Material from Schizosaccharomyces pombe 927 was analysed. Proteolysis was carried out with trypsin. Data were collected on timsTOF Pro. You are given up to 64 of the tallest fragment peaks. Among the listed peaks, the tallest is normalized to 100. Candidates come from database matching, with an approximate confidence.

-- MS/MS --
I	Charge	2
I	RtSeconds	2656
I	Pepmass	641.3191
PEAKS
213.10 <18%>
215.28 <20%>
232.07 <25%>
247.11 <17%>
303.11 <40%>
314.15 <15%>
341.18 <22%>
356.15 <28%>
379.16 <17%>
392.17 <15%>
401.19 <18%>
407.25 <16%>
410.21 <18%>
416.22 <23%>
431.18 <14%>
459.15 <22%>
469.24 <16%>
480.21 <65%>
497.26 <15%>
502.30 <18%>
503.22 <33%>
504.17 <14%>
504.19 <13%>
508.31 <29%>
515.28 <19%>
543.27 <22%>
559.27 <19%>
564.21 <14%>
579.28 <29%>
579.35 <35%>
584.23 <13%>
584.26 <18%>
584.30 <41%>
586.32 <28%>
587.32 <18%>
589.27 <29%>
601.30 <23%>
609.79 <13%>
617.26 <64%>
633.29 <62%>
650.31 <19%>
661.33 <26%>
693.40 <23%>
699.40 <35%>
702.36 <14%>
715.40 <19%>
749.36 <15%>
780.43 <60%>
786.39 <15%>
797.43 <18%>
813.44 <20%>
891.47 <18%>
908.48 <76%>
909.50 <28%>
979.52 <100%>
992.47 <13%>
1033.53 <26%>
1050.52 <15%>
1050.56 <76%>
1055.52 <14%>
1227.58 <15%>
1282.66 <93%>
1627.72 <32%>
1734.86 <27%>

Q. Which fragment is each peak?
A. {"508.31": "y4", "579.35": "y5 +A", "693.40": "y6 +N", "780.43": "y7 +S", "908.48": "y8 +Q", "979.52": "y9 +A", "1050.56": "y10 +A", "232.07": "b2 +AC[+57.0215]", "303.11": "b3 +A", "891.47": "y8-NH3", "1033.53": "y10-NH3"}

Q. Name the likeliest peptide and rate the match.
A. {"AC[+57.0215]AAQSNATFLK": 0.99}
Probably mixed in: QYDNLAVGEM[+15.9949]K [z=2] - y4 480.21, y5 579.28, y6 650.31, y9 992.47